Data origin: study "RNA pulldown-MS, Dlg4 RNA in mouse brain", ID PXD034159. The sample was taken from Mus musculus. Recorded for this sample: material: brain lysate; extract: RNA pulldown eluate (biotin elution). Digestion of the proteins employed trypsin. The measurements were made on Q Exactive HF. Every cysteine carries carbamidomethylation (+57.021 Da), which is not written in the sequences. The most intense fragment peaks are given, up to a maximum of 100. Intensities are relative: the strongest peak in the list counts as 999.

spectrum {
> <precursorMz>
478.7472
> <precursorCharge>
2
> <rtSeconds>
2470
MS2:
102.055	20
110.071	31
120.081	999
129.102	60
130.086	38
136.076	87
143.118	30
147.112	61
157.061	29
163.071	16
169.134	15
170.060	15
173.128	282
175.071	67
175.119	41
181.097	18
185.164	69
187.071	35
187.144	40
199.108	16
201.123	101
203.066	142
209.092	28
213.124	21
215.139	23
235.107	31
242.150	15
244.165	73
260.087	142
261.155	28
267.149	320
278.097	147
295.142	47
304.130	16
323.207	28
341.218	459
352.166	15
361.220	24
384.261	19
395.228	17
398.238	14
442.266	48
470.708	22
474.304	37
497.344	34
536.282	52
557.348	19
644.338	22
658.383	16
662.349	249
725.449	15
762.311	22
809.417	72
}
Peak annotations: 147.112: y1, 244.165: y2, 341.218: y3, 442.266: y4, 662.349: y6, 809.417: y7, 295.142: b2, 352.166: b3, 129.102: y1-H2O, 130.086: y1-NH3, 323.207: y3-H2O, 213.124: y4-NH3^2, 644.338: y6-H2O, 267.149: a2, 181.097: int(TP-H2O), 199.108: int(TP), 120.081: F immonium, 136.076: Y immonium
Candidate sequences:
* FFGYTPPK: 99%
Formula: C49H65N9O11 | Calculated monoisotopic mass: 955.4804 Da | Share of listed intensity explained: 61% | Bonds covered: 7 of 7 | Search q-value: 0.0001 | Source protein: Histidine-rich glycoprotein (Hrg, Q9ESB3) | Observed mass: 955.480 Da | Order not fixed by the main ion series: none